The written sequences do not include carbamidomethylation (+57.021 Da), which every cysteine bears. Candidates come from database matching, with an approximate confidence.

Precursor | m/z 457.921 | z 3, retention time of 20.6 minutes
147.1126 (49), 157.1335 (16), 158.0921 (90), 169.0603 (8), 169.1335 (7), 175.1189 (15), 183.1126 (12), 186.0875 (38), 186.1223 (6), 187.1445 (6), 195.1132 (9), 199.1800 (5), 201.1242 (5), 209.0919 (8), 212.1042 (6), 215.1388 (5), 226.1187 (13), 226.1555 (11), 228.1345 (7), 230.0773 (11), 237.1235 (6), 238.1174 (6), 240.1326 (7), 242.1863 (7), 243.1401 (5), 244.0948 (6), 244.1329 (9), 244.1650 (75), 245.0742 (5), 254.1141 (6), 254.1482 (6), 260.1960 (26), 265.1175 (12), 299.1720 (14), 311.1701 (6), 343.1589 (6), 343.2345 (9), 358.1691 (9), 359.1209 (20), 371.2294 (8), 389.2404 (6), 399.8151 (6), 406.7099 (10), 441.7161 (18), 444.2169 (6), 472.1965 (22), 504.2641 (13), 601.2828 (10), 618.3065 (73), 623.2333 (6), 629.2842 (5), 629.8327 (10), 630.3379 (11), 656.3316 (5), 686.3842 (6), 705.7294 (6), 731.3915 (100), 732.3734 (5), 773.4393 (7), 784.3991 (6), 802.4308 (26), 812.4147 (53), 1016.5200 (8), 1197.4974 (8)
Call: INKDQSTLEVPK
Est. probability: 99%
Chemical formula: C59H102N16O21; Theoretical neutral mass: 1370.7405 Da; Intensity explained: 19%; Backbone bonds with an ion: 7 of 11; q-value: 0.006
Ion assignments: y1 147.1126, y2-H2O 226.1555, b2 228.1345, y2 244.1650, y3 343.2345, y11^2 629.8327, y11^2 M+1 630.3379, y7 773.4393, y9 1016.5200

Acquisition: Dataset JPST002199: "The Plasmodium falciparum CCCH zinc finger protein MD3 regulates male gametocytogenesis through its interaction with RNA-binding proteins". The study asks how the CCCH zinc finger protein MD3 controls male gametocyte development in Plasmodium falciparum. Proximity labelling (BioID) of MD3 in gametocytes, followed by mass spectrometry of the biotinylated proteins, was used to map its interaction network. Protease used: trypsin. Frag. method: HCD.